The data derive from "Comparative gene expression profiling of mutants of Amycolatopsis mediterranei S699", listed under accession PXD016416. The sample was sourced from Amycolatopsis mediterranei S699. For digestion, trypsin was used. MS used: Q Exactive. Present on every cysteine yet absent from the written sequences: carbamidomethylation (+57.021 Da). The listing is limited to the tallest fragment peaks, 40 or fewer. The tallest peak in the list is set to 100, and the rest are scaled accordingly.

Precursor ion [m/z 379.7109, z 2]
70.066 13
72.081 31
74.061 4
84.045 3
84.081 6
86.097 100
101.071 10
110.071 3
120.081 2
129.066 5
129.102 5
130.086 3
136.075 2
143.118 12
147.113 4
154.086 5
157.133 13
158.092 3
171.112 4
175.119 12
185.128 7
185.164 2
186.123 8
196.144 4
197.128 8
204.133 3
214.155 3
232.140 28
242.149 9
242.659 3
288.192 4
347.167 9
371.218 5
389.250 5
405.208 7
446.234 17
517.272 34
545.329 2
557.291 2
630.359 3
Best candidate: GAIAVDGR
P(correct): 99%
Monoisotopic mass: 757.4083 Da; Bond coverage: 6 of 7; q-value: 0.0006; Protein match: Dihydrolipoyl dehydrogenase (RAM_35575, A0A9R0P3G0); Location: 275-282; Order not shown by the fragments: G1-A2
Matched peaks: 72.081 -> imm V | 86.097 -> imm L/I | 101.071 -> a(2) | 129.066 -> b(2) | 143.118 -> AV-CO internal | 157.133 -> AI-CO internal | 158.092 -> y(1)-NH3 | 171.112 -> AV internal | 175.119 -> y(1) | 185.128 -> AI internal | 214.155 -> a(3) | 232.140 -> y(2) | 242.149 -> b(3) | 347.167 -> y(3) | 446.234 -> y(4) | 517.272 -> y(5) | 630.359 -> y(6)